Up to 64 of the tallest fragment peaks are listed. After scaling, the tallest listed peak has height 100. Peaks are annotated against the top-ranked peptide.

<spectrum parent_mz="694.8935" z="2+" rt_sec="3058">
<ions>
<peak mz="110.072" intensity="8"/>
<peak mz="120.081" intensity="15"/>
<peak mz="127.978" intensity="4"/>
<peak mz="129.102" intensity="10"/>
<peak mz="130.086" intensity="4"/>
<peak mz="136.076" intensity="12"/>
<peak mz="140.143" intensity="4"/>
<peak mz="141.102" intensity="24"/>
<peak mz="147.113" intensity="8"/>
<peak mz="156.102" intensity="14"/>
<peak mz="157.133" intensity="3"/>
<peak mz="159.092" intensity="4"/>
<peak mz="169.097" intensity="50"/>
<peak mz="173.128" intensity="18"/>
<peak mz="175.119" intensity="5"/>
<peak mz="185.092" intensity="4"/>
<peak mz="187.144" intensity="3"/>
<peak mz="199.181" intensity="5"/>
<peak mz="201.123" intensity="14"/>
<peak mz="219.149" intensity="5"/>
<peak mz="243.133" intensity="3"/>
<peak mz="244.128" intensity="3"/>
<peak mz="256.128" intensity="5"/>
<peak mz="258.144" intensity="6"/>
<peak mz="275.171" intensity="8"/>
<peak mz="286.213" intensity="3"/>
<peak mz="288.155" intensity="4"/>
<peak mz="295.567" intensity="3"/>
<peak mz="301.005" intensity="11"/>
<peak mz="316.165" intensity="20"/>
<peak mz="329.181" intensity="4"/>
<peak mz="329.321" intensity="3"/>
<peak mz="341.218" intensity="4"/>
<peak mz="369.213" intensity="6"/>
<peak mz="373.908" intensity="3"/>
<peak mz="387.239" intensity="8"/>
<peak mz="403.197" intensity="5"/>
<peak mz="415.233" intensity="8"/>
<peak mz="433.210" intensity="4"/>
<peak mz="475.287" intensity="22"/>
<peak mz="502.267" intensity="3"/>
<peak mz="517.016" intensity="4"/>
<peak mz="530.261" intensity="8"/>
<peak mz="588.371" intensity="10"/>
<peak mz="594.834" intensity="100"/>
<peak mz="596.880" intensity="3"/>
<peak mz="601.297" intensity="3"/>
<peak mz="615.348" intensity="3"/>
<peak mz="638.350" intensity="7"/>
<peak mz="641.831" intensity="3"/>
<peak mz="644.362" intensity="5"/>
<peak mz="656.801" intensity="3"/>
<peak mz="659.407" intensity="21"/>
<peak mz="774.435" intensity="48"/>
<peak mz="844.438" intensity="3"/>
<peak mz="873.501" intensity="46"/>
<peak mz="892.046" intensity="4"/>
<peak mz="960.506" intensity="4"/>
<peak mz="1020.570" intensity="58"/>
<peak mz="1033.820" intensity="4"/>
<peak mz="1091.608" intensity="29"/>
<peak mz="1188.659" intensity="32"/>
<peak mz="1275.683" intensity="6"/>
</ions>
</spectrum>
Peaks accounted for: 147.113 y1 +K | 275.171 y2 +Q | 475.287 y3 +K[+72.0211] | 588.371 y4 +I | 659.407 y5 +A | 774.435 y6 +D | 873.501 y7 +V | 1020.570 y8 +F | 1091.608 y9 +A | 1188.659 y10 +P | 594.834 y10^2+ | 1275.683 y11 +S | 638.350 y11^2+ | 201.123 b2 +IS | 369.213 b4 +PA | 615.348 b6 +FV | 129.102 y1-H2O | 130.086 y1-NH3 | 258.144 y2-NH3 | 173.128 a2 | 341.218 a4 | 141.102 PA-CO internal | 169.097 PA internal | 185.092 SP internal | 256.128 SPA internal | 316.165 PAF internal | 329.181 K[+72.0211]Q internal | 403.197 SPAF internal | 415.233 PAFV internal | 433.210 AFVD internal | 530.261 PAFVD internal | 601.297 PAFVDA internal | 120.081 immonium F
Possible sequences:
  ISPAFVDAIK[+72.0211]QK, 45%
  LSPAFVDAIK[+72.0211]QK, 40%
The I/L forms fit the peaks equally well.
Precursor neutral mass: 1387.772 Da

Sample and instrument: The material is from Frankliniella sp. BIOUG14947-G11. Survey of lysine lactylation across the proteome of the western flower thrips, a vector of plant viruses. Whole thrips proteins were digested and lactylated peptides were enriched with an anti-lactyllysine antibody; there are no experimental groups. Digestion was done with trypsin. Recorded with HCD fragmentation (instrument: Q Exactive HF).